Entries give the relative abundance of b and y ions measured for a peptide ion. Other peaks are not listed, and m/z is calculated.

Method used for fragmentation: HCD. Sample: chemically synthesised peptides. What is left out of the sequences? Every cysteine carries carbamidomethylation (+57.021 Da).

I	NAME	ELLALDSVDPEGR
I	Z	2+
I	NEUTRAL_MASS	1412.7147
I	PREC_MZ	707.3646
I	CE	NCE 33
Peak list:
175.1190:2 y1
232.1404:12 y2
243.1339:52 b2
356.2180:24 b3
427.2551:18 b4
458.2358:100 y4
540.3392:2 b5
573.2627:16 y5
672.3311:9 y6
759.3632:33 y7
874.3901:58 y8
987.4742:40 y9
1058.5112:38 y10
1171.5953:11 y11
$$$$

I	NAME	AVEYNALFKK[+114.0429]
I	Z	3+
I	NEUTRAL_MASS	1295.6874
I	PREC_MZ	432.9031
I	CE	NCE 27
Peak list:
171.1128:74 b2
261.1557:31 y1
268.6632:1 y3^2
300.1554:9 b3
325.2052:2 y4^2
360.7238:3 y5^2
389.2507:46 y2
417.7452:3 y6^2
463.2187:2 b4
499.2769:7 y7^2
518.7767:1 b9^2
536.3191:100 y3
563.7982:3 y8^2
577.2617:8 b5
648.2988:7 b6
649.4032:60 y4
720.4403:50 y5
834.4832:42 y6
997.5466:4 y7
$$$$

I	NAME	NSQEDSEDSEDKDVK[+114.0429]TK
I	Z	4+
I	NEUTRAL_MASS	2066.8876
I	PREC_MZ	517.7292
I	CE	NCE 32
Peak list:
147.1128:6 y1
202.0822:8 b2
248.1605:18 y2
330.1408:9 b3
388.5349:2 y9^3
416.7480:5 y6^2
426.8773:1 y10^3
459.1834:10 b4
474.2614:14 y7^2
490.2984:18 y3
538.7828:8 y8^2
574.2103:11 b5
582.2988:55 y9^2
589.3668:11 y4
639.8123:100 y10^2
661.2424:8 b6
704.3336:18 y11^2
747.8495:18 y12^2
805.3630:7 y13^2
832.4887:6 y6
869.8843:4 y14^2
905.3119:1 b8
947.5156:8 y7
1076.5582:1 y8
1163.5902:1 y9
$$$$

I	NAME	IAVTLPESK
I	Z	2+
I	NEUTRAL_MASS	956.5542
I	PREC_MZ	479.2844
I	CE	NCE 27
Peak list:
185.1284:83 b2
234.1448:12 y2
284.1969:9 b3
385.2445:5 b4
387.2238:10 y7^2
460.2402:67 y4
498.3286:1 b5
573.3243:25 y5
674.3719:76 y6
773.4404:100 y7
844.4775:53 y8
$$$$

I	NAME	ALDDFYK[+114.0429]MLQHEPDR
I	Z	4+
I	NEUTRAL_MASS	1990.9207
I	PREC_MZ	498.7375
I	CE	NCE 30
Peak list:
175.1190:42 y1
185.1284:28 b2
327.1537:26 y5^2
387.1987:66 y3
391.1830:7 y6^2
415.1823:4 b4
423.2119:5 y9^3
447.7250:20 y7^2
477.5663:15 y10^3
513.2453:57 y8^2
516.2413:27 y4
526.5892:39 y11^3
562.2507:6 b5
564.9315:9 y12^3
603.2738:22 y13^3
606.2919:9 b9^2
634.3142:100 y9^2
640.9684:10 y14^3
653.3002:41 y5
715.8459:98 y10^2
781.3588:17 y6
789.3801:51 y11^2
846.8936:17 y12^2
894.4428:14 y7
904.4070:22 y13^2
1025.4833:11 y8
$$$$

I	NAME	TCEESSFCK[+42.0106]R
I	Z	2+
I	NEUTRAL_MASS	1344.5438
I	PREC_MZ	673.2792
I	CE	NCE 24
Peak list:
175.1190:10 y1
262.0856:69 b2
345.2245:6 y2
391.1282:30 b3
505.2551:34 y3
520.1708:24 b4
607.2028:4 b5
622.7554:17 y9^2
652.3235:31 y4
739.3556:43 y5
826.3876:69 y6
955.4302:56 y7
1084.4728:100 y8
$$$$

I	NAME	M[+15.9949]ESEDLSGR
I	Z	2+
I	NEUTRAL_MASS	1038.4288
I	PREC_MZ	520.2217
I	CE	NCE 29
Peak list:
175.1190:5 y1
232.1404:12 y2
277.0853:24 b2
319.1725:26 y3
364.1173:10 b3
432.2565:22 y4
547.2834:29 y5
676.3260:31 y6
763.3581:100 y7
892.4007:20 y8
$$$$

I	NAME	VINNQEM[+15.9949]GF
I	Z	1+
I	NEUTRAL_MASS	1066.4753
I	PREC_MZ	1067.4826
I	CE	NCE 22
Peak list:
213.1598:2 b2
327.2027:4 b3
370.1431:10 y3
441.2456:9 b4
499.1857:18 y4
569.3042:72 b5
627.2443:33 y5
698.3468:94 b6
741.2872:50 y6
845.3822:80 b7
855.3301:100 y7
902.4036:45 b8
968.4142:9 y8
$$$$

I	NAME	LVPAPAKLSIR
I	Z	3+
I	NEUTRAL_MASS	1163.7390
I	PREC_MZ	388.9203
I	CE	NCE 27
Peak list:
175.1190:3 y1
213.1598:12 b2
288.2030:1 y2
308.7107:3 y5^2
344.2292:3 y6^2
375.2350:9 y3
392.7556:100 y7^2
428.2742:17 y8^2
476.8005:34 y9^2
488.3191:12 y4
616.4141:10 y5
687.4512:8 y6
784.5040:25 y7
855.5411:2 y8
$$$$

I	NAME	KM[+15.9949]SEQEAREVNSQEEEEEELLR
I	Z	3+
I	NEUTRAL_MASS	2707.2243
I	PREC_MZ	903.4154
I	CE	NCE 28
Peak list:
175.1190:21 y1
276.1376:21 b2
288.2030:5 y2
401.2871:21 y3
488.7295:5 b8^2
492.2122:5 b4
530.3297:21 y4
553.2507:5 b9^2
602.7850:16 b10^2
659.3723:26 y5
659.8065:16 b11^2
703.3224:11 b12^2
749.3134:11 b6
767.3517:21 b13^2
788.4149:26 y6
831.8730:21 b14^2
896.3943:16 b15^2
917.4575:32 y7
944.9478:5 y15^2
960.9156:11 b16^2
980.4664:42 y16^2
1044.9877:26 y17^2
1046.5000:32 y8
1109.0170:32 y18^2
1154.4795:5 b19^2
1173.5382:16 y19^2
1175.5426:21 y9
1217.0542:100 y20^2
1290.5719:42 y21^2
$$$$